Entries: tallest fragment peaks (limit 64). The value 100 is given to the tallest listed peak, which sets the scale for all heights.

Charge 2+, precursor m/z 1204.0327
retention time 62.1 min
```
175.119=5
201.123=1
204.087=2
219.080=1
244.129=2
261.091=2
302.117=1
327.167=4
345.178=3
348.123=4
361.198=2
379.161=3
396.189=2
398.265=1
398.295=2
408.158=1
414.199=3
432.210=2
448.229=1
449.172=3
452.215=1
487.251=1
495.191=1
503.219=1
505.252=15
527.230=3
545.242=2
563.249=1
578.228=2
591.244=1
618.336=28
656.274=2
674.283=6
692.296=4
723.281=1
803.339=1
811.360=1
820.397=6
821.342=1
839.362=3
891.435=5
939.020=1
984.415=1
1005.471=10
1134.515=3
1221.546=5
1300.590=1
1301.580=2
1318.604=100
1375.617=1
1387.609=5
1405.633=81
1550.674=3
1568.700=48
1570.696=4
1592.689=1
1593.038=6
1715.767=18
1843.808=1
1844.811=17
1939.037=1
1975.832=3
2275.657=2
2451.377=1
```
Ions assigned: 1318.604 is y12 | 1405.633 is y13 | 1568.700 is y14 | 618.336 is y5 | 1715.767 is y15 | 1844.811 is y16 | 505.252 is y4 | 1005.471 is y9 | 674.283 is b7-H2O | 820.397 is y7 | 891.435 is y8 | 175.119 is y1 | 1221.546 is y11 | 692.296 is b7 | 327.167 is b4-H2O | 348.123 is internal SME | 1134.515 is y10 | 449.172 is internal TSME | 1975.832 is y17 | 345.178 is b4 | 1550.674 is y14-H2O | 839.362 is b8 | 414.199 is b5-H2O | 432.210 is b5 | 1301.580 is y12-NH3 | 244.129 is b3 | 545.242 is b6-H2O | 261.091 is internal ME | 361.198 is y2 | 219.080 is internal SM | 495.191 is internal SMEF | 563.249 is b6 | 1300.590 is y12-H2O | 811.360 is a8 | 984.415 is b9-H2O | 448.229 is y3 | 408.158 is internal MEF | 201.123 is internal VT | 821.342 is b8-H2O
Candidate: SGVTSMEFYSPSENASDIGSWR
Certainty: 0.99
Modifications: none
Precursor error: +3.1 ppm
Matched intensity: 89%
Backbone bonds with an ion: 18 of 21
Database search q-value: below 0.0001
Protein match: Dipeptidyl peptidase 3 (G4VG40)
Observed mass: 2406.051 Da
Order not shown by the fragments: S1-V3, S16-D17

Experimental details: The sample was obtained from Schistosoma mansoni. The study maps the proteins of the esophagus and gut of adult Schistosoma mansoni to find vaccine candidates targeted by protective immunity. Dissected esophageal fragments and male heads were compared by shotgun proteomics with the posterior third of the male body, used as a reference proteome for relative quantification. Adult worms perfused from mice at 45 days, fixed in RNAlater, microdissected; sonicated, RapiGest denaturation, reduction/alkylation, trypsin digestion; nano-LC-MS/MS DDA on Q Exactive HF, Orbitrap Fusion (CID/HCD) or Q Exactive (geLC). Experimental condition: material: esophageal fragment; time: adult, 45 days after mouse infection. The proteins had been digested by trypsin.